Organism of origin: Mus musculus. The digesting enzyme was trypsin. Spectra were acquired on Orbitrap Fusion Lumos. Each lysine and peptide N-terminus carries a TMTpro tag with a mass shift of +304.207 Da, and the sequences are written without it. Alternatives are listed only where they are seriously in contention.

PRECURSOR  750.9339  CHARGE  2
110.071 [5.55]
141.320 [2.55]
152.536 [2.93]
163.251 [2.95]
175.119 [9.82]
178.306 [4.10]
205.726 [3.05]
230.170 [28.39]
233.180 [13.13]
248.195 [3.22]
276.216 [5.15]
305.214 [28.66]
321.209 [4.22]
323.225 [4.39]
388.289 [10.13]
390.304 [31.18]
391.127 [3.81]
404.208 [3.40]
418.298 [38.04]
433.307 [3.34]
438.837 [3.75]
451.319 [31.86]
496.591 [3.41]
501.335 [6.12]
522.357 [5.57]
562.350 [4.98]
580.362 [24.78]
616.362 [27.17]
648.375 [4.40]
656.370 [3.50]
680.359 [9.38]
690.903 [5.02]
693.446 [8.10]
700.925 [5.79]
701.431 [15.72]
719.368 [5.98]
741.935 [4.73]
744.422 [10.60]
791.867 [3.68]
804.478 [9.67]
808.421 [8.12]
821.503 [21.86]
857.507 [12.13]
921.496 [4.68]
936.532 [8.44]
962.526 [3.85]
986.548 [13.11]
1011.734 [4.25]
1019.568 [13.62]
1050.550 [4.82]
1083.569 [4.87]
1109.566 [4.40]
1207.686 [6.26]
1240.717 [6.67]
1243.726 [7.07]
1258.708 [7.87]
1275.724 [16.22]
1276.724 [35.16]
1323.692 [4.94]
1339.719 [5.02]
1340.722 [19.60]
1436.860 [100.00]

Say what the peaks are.
- y1, 451.319
- y2, 580.362
- y3, 693.446
- y4, 821.503
- y5, 936.532
- y6, 1083.569
- b1, 418.298
- b3, 680.359
- b4, 808.421
- b5, 921.496
- b6, 1050.550
- y1-H2O, 433.307
- y2-H2O, 562.350
- y4-NH3, 804.478
- y6-CH4SO, 1019.568
- b2-CH4SO, 501.335
- b3-CH4SO, 616.362
- b4-CH4SO, 744.422
- b5-CH4SO, 857.507
- b6-CH4SO, 986.548
- a1, 390.304
- internal M[Oxidation]DQ, 391.127
- cleaved tag, 305.214

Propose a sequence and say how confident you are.
IM[Oxidation]DQIEK
Posterior probability: 99%